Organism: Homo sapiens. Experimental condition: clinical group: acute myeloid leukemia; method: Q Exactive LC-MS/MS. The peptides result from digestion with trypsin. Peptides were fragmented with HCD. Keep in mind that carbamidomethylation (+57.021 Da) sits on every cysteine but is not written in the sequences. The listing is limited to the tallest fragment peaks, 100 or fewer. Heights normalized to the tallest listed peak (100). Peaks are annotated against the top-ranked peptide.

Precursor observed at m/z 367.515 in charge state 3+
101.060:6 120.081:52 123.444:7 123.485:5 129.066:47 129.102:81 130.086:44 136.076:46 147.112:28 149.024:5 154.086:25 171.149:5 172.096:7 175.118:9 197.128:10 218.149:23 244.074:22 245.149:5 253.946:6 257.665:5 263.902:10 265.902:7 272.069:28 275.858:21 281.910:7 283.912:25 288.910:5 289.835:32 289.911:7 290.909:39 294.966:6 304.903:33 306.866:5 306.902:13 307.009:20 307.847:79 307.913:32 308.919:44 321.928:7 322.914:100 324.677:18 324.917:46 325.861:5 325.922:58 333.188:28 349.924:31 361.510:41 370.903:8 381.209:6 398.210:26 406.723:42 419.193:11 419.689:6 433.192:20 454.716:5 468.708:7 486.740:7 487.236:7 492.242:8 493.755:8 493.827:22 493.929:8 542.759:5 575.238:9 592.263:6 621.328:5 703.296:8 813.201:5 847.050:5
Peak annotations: y1 +K (147.112), y2 +A (218.149), y3 +Y (381.209), y5++ +RQ (333.188), y6++ +F (406.723), y7++ +C (486.740), b4 (592.263), y1-H2O (129.102), y1-NH3 (130.086), y4-NH3 (492.242), y5-NH3++ (324.677), y6-NH3++ (398.210), b2-NH3 (272.069), b4-NH3 (575.238), b5-NH3 (703.296), b6-H2O++ (433.192), b7-H2O++ (468.708), precursor-H2O+++ (361.510), F immonium (120.081), Y immonium (136.076)
Putative peptide: QCFRQYAK
Estimated probability: 0.99
Molecular formula: C48H73N15O13S
Theoretical neutral mass: 1099.5233 Da
Share of listed intensity explained: 37%
Cleavages seen: 7 of 7
From protein: Small ribosomal subunit protein uS14 (RPS29, P62273)
Position in protein: 41-48
Protein's organism: Homo sapiens
Residues whose order the peaks leave open: none